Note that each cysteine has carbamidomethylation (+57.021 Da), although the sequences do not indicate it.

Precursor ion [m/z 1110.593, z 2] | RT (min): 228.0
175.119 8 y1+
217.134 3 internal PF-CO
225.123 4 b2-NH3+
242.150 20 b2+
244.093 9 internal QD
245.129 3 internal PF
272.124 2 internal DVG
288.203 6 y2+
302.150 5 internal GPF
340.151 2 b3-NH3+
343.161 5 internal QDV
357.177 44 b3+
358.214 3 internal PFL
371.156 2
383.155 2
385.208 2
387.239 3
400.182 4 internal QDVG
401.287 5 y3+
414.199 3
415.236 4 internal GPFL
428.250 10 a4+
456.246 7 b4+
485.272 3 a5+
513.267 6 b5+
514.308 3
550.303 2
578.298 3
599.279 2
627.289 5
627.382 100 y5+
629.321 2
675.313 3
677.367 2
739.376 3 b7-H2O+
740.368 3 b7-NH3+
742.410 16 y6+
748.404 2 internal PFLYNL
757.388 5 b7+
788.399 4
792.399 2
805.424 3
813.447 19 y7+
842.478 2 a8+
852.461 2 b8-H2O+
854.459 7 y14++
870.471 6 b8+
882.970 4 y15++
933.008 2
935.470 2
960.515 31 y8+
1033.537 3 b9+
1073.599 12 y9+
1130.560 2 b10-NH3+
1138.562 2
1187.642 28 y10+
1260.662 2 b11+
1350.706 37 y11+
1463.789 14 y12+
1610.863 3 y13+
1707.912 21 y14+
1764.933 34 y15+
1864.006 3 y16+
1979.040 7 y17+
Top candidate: IQDVGPFLYNLFADPEIIR, confident
Modifications: none
Molecular formula: C105H158N24O29
Calculated monoisotopic mass: 2219.1627 Da
Matched intensity: 92%
Bond coverage: 16 of 18
Measured neutral mass: 2219.171 Da
Stretches of unproven order: I1-Q2, P15-E16

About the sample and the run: Experimental condition: organism: Synechococcus; treatment: cyanophage infection. Proteins were cut into peptides with trypsin. The fragmentation method was HCD, and the measurements were made on Q Exactive.